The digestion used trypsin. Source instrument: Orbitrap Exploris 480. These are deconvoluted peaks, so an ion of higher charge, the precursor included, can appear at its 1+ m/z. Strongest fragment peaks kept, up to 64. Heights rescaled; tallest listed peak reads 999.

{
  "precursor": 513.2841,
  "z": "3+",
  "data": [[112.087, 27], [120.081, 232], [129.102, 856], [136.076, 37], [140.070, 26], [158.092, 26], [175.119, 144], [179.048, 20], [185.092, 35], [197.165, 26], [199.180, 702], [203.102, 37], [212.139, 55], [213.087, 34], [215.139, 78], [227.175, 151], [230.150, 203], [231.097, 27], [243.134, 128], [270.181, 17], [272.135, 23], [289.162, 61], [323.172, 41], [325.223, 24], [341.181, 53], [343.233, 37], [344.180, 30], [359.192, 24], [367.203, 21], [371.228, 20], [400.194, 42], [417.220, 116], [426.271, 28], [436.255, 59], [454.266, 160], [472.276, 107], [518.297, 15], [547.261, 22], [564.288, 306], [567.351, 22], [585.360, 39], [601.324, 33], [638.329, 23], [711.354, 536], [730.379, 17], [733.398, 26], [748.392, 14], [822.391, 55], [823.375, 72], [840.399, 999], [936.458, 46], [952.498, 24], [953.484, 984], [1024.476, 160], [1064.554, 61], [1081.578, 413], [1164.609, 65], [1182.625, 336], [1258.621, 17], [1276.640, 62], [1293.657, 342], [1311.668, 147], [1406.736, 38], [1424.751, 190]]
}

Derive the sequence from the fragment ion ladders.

The 3+ precursor at m/z 513.2841 corresponds to a neutral mass of 1536.830 Da.

y series read C-terminus first; origin at water plus a proton (19.018):
y1 175.119: +156.101 = R
y2 289.162: +114.043 = N
y3 417.220: +128.058 = Q
y4 564.288: +147.068 = F
y5 711.354: +147.066 = F
y6 840.399: +129.045 = tentatively E
y7 953.484: +113.085 = L/I
y8 1081.578: +128.094 = K
y9 1182.625: +101.047 = T
y10 1311.668: +129.043 = E
y11 1424.751: +113.083 = L/I
From the final y ion to the full peptide (MH+): 113.09 = L/I

Take a proton (1.007) as the start and read the b series from the N-terminus:
b2 227.175: +226.168 = tentatively L/I + L/I
b? 585.360: +358.185 = an unread stretch

Partial sequence: LLETKL[129.045]FFQNR. L = Leu or Ile.

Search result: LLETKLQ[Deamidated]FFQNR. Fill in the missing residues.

129.045 Da is Q[Deamidated], whose residues add up to 129.043.
The whole peptide comes to 1536.830 Da, against 1536.830 measured.

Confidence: very high, 99%
Ions assigned: 175.12 (y1 +R), 289.16 (y2 +N), 417.22 (y3 +Q), 564.29 (y4 +F), 711.35 (y5 +F), 840.40 (y6 +Q[Deamidated]), 953.48 (y7 +L), 1081.58 (y8 +K), 1182.63 (y9 +T), 1311.67 (y10 +E), 1424.75 (y11 +L), 227.18 (b2 +LL), 585.36 (b5 +ETK), 158.09 (y1-NH3), 272.14 (y2-NH3), 400.19 (y3-NH3), 547.26 (y4-NH3), 823.38 (y6-NH3), 936.46 (y7-NH3), 1064.55 (y8-NH3), 1164.61 (y9-H2O), 1293.66 (y10-H2O), 1406.74 (y11-H2O), 567.35 (b5-H2O), 199.18 (a2), 203.10 (int ET-CO), 212.14 (int TK-H2O), 213.09 (int ET-H2O), 215.14 (int LE-CO), 230.15 (int TK), 231.10 (int ET), 243.13 (int LE), 325.22 (int TKL-H2O), 341.18 (int ETK-H2O), 343.23 (int TKL), 344.18 (int LET), 359.19 (int ETK), 371.23 (int KLQ[Deamidated]), 472.28 (int LETK), 518.30 (int KLQ[Deamidated]F), 112.09 (immonium R-NH3), 120.08 (immonium F)